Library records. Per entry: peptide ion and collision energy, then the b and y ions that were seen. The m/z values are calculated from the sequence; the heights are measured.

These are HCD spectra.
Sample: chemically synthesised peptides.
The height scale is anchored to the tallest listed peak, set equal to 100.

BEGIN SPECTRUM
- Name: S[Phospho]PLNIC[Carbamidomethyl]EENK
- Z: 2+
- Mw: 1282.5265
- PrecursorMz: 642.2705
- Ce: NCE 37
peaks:
* peak 147.113 37 = y1
* peak 261.156 52 = y2
* peak 265.058 9 = b2
* peak 378.142 17 = b3
* peak 390.198 21 = y3
* peak 519.241 26 = y4
* peak 679.272 72 = y5
* peak 792.356 41 = y6
* peak 906.399 100 = y7
* peak 1019.483 20 = y8
END SPECTRUM

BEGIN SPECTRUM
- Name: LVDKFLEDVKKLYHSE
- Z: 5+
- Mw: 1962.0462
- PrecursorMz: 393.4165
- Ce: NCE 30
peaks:
* peak 148.060 52 = y1
* peak 213.160 24 = b2
* peak 235.092 77 = y2
* peak 335.191 88 = y8+++
* peak 372.151 66 = y3
* peak 388.701 18 = y6++
* peak 452.748 100 = y7++
* peak 454.242 10 = y11+++
* peak 456.282 8 = b4
* peak 502.282 75 = y8++
* peak 535.215 36 = y4
* peak 545.963 15 = y13+++
* peak 559.796 38 = y9++
* peak 584.305 50 = y14+++
* peak 603.350 15 = b5
* peak 624.317 56 = y10++
* peak 648.299 43 = y5
* peak 680.859 76 = y11++
* peak 754.393 94 = y12++
* peak 776.394 79 = y6
* peak 904.489 32 = y7
* peak 1118.584 8 = y9
END SPECTRUM

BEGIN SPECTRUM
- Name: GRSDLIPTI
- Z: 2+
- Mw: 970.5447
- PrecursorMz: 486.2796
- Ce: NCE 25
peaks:
* peak 132.102 5 = y1
* peak 233.150 5 = y2
* peak 330.202 46 = y3
* peak 370.208 4 = b7++
* peak 416.189 2 = b4
* peak 420.732 2 = b8++
* peak 529.273 13 = b5
* peak 642.357 100 = b6
* peak 840.457 9 = b8
END SPECTRUM

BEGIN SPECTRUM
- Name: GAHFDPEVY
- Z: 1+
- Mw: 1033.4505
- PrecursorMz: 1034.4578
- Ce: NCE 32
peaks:
* peak 266.125 96 = b3
* peak 281.150 2 = y2
* peak 413.193 23 = b4
* peak 507.245 11 = y4
* peak 528.220 100 = b5
* peak 754.315 20 = b7
* peak 853.384 18 = b8
* peak 906.399 9 = y7
END SPECTRUM